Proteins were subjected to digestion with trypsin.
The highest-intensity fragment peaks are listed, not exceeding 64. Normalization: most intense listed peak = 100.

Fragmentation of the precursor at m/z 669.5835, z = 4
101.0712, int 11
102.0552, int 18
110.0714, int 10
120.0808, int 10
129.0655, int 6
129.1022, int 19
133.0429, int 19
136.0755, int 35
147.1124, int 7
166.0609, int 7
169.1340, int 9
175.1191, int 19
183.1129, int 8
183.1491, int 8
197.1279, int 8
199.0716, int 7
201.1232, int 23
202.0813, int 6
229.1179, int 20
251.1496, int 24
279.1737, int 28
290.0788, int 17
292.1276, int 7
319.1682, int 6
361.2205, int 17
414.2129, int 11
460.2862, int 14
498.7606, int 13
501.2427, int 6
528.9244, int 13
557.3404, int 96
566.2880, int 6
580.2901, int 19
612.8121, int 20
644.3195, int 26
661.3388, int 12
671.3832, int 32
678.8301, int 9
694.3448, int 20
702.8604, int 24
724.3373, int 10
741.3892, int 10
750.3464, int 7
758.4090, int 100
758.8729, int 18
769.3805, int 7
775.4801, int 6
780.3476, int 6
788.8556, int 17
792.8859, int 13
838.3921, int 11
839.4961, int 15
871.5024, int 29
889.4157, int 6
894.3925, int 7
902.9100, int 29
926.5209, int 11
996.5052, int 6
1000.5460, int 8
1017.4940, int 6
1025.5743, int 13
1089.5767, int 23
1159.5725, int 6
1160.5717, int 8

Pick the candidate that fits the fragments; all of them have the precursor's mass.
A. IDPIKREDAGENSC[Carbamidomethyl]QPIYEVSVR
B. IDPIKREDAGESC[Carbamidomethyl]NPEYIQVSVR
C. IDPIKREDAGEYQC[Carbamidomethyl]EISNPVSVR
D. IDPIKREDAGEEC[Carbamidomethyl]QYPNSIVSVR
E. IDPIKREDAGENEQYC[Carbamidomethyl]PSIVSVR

Answer: C, IDPIKREDAGEYQC[Carbamidomethyl]EISNPVSVR. Matches (b and y ions) = 5 for A, 5 for B, 15 for C, 7 for D and 5 for E.

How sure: 99%
Assignments: y1 +R (175.12), y3 +SV (361.22), y4 +V (460.29), y5 +P (557.34), y5++ (279.17), y6 +N (671.38), y7 +S (758.41), y8 +I (871.50), y9 +E (1000.55), y10 +C[Carbamidomethyl] (1160.57), b2 +ID (229.12), b11++ (612.81), b12++ +Y (694.34), b14++ +QC[Carbamidomethyl] (838.39), b15++ +E (902.91), y7-NH3 (741.39), b15-NH3++ (894.39), a2 (201.12), int(AG) (129.07), int(PV-CO) (169.13), int(PV) (197.13), int(SN) (202.08), int(C[Carbamidomethyl]E) (290.08), int(YQ) (292.13), imm(Q) (101.07), imm(E) (102.06), imm(C(cam)) (133.04), imm(Y) (136.08)